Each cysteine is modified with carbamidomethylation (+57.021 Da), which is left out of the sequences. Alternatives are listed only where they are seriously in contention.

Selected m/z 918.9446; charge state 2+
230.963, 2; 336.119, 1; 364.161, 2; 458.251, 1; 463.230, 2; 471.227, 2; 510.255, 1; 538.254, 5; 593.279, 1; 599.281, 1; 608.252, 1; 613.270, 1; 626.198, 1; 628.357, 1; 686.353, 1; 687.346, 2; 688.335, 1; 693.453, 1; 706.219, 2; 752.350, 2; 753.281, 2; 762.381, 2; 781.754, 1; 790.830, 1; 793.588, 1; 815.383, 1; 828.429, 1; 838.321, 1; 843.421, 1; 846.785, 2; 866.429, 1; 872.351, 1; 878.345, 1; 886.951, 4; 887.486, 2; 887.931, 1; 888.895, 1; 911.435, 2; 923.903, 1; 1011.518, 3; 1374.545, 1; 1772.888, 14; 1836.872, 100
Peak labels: 364.161 = y3 | 463.230 = y4 | 538.254 = b9++ | 686.353 = b6 | 762.381 = y7 | 815.383 = b7 | 911.435 = b8-NH3 | 1836.872 = p
Top hit: RVSIDDELM(ox)AVEVCGK
Probability: 90%
Also possible: -
Modifications: oxidation on M9; Calculated mass: 1835.8757 Da; Error: -0.6 ppm; Bonds covered: 5 of 15; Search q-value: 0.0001; Order not fixed by the main ion series: R1-D6, L8-M9, A10-E12, C14-K16

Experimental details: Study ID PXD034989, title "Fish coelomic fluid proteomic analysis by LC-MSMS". Protease for the digest: trypsin. The mass spectrometer used for acquisition was timsTOF Pro.